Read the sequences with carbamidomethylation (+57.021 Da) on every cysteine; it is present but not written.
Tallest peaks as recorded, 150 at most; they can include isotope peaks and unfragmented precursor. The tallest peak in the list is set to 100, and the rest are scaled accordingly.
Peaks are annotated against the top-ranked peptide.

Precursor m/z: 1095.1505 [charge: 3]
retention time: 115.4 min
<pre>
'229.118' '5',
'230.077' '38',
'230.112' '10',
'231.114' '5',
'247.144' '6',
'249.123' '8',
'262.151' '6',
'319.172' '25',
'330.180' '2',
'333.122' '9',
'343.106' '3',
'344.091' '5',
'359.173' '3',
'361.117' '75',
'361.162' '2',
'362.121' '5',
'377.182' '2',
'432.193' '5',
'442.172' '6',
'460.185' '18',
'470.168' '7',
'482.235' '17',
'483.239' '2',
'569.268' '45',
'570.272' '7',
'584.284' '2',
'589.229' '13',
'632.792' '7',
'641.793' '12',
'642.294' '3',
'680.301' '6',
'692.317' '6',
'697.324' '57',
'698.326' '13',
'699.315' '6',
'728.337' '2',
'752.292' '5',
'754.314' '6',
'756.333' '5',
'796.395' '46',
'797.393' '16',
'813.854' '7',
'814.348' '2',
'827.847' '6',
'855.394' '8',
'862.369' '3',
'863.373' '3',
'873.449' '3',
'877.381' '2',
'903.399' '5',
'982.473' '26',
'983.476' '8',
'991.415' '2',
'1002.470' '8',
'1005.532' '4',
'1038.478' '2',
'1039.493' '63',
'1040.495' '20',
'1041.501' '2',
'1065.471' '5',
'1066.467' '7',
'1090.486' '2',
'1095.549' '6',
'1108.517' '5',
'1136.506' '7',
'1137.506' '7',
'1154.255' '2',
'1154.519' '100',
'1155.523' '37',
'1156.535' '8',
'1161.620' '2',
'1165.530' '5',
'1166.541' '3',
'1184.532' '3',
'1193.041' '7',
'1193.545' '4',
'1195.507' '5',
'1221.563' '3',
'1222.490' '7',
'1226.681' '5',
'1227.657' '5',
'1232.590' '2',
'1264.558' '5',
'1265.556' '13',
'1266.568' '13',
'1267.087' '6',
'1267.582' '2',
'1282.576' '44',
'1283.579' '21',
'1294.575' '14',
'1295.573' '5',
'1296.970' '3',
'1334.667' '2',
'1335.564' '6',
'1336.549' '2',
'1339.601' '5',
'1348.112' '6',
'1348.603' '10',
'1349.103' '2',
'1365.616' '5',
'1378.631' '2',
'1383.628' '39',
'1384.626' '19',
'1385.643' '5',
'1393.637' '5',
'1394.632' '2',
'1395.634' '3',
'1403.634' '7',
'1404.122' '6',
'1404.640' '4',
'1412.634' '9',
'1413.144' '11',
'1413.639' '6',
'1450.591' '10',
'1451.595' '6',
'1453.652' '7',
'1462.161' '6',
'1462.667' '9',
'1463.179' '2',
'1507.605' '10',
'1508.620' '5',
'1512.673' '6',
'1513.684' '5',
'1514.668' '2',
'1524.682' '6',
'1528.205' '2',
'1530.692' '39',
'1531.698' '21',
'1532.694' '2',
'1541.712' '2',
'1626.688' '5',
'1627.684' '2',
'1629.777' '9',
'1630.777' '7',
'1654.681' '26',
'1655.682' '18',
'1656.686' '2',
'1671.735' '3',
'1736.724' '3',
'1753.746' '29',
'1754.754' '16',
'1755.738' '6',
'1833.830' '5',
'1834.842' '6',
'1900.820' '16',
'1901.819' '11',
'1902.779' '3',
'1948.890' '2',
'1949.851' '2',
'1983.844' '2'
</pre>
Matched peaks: 229.118 internal-VE, 230.077 b2, 230.112 internal-TQ, 231.114 internal-MV, 247.144 internal-FV, 249.123 internal-FT, 262.151 y2, 319.172 y3, 333.122 a3, 343.106 b3-H2O, 344.091 b3-NH3, 359.173 internal-FTQ-H2O, 361.117 b3, 362.121 b3 isotope, 377.182 internal-FTQ, 432.193 a4, 442.172 b4-H2O, 460.185 b4, 482.235 y4, 483.239 y4 isotope, 569.268 y5, 570.272 y5 isotope, 589.229 b5, 632.792 y11-H2O++, 641.793 y11++, 642.294 y11++ isotope, 680.301 y6-NH3, 692.317 y12++, 697.324 y6, 698.326 y6 isotope, 752.292 b6, 754.314 b13++, 796.395 y7, 797.393 y7 isotope, 827.847 b14++, 877.381 b15++, 982.473 y8, 983.476 y8 isotope, 1039.493 y9, 1040.495 y9 isotope, 1041.501 y9 2nd isotope, 1065.471 b18++, 1136.506 y10-H2O, 1137.506 y10-NH3, 1154.519 y10, 1155.523 y10 isotope, 1156.535 y10 2nd isotope, 1184.532 y21-NH3++, 1193.041 y21++, 1193.545 y21++ isotope, 1222.490 b10, 1264.558 y11-H2O, 1265.556 y11-NH3, 1266.568 y11-NH3 isotope, 1267.582 y11-NH3 2nd isotope, 1282.576 y11, 1283.579 y11 isotope, 1335.564 b11, 1339.601 y23-NH3++, 1348.112 y23++, 1348.603 y23++ isotope, 1349.103 y23++ 2nd isotope, 1365.616 y12-H2O, 1383.628 y12, 1384.626 y12 isotope, 1403.634 y24-H2O++, 1412.634 y24++, 1413.144 y24++ isotope, 1413.639 y24++ 2nd isotope, 1450.591 b12, 1451.595 b12 isotope, 1453.652 y25-NH3++, 1462.161 y25++, 1462.667 y25++ isotope, 1463.179 y25++ 2nd isotope, 1507.605 b13, 1508.620 b13 isotope, 1512.673 y13-H2O, 1513.684 y13-H2O isotope, 1530.692 y13, 1531.698 y13 isotope, 1532.694 y13 2nd isotope, 1626.688 a14, 1627.684 a14 isotope, 1629.777 y14, 1630.777 y14 isotope, 1654.681 b14, 1655.682 b14 isotope, 1656.686 b14 2nd isotope, 1736.724 b15-NH3, 1753.746 b15, 1754.754 b15 isotope, 1900.820 b16, 1901.819 b16 isotope, 1948.890 y17, 1983.844 b17-H2O
Candidate peptides:
- NDMVEYFGEHLDGFVFTQN(+0.98)GWVQSYGSR, probability 99%
Modified residues: deamidation on N19; Monoisotopic mass: 3282.4353 Da; Intensity explained: 85%; Protein match: 5-methyltetrahydropteroyltriglutamate--homocysteine methyltransferase (metE, Q8X8L5); Position in protein: 488-515

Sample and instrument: Sample from Escherichia coli. Benchmark for protein-based stable isotope probing (Protein-SIP) algorithms. Escherichia coli was grown to near-complete labeling on M9 glucose in which 1% or 10% of the glucose was single-carbon (13C2) or fully labeled (13C1-6) 13C glucose, in triplicate cultures. Labeled cells were then mixed with unlabeled cells at fixed ratios (50% to 99% unlabeled) to test quantification of partial labeling. The sample: strain: K-12; material: cell pellet; medium: M9 minimal medium with glucose. Digestion enzyme: trypsin. Instrument and fragmentation method: Q Exactive Plus, HCD.